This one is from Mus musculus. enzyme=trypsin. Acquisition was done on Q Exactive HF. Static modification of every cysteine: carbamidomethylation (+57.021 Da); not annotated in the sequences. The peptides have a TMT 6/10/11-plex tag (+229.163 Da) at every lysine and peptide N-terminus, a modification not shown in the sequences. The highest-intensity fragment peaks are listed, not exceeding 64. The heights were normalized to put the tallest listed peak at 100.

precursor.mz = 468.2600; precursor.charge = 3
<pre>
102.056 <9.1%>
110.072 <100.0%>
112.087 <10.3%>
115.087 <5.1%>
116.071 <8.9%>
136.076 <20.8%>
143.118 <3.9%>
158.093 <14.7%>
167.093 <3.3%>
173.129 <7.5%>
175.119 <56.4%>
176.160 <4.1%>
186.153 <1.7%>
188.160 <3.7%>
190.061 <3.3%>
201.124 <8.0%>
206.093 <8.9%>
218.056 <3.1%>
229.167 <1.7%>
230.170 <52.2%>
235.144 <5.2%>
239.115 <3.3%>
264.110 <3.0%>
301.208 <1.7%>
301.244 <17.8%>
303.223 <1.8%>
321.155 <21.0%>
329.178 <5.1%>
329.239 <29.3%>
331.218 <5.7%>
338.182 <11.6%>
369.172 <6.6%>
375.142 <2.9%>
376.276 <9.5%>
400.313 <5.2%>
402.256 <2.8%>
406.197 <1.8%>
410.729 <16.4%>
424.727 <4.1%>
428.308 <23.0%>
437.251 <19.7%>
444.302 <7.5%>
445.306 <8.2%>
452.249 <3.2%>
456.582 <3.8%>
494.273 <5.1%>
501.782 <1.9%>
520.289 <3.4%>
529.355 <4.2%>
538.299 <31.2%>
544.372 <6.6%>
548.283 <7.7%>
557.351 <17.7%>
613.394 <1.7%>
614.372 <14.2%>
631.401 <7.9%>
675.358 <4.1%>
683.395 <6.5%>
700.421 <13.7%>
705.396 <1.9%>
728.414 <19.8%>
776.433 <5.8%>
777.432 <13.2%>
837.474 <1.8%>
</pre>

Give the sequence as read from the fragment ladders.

With a charge of 3+, the precursor at m/z 468.2600 amounts to 1401.758 Da as a neutral molecule.

y ladder as read from the C-terminus, with water plus a proton (19.018) as the base:
y1 175.119: +156.101 = R
y2 338.182: +163.063 = Y
y3 437.251: +99.069 = V
y4 538.299: +101.048 = T
y5 675.358: +137.059 = H
The whole peptide (MH+) lies 727.41 above the last y ion, matching an open gap

b ions in order from the N-terminus, measured from a proton (1.007):
b1 329.239: +328.232 = V with the terminal +229.16
b2 428.308: +99.069 = V
b3 557.351: +129.043 = E
b4 614.372: +57.021 = G
b5 728.414: +114.042 = N

It matches VVEGNHTVYR, which is 1401.757 Da by calculation.

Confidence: very strong
Peak identities: {"102.06": "immonium E", "110.07": "immonium H", "112.09": "immonium R-NH3", "136.08": "immonium Y", "158.09": "y1-NH3", "173.13": "int(TV-CO)", "175.12": "y1", "201.12": "int(TV)", "230.17": "whole tag", "239.12": "int(HT)", "301.24": "a1", "321.16": "y2-NH3", "329.18": "y5-H2O++", "329.24": "b1", "338.18": "y2", "400.31": "a2", "424.73": "b6-NH3++", "428.31": "b2", "437.25": "y3", "520.29": "y4-H2O", "529.36": "a3", "538.30": "y4", "557.35": "b3", "614.37": "b4", "675.36": "y5", "700.42": "a5", "728.41": "b5"}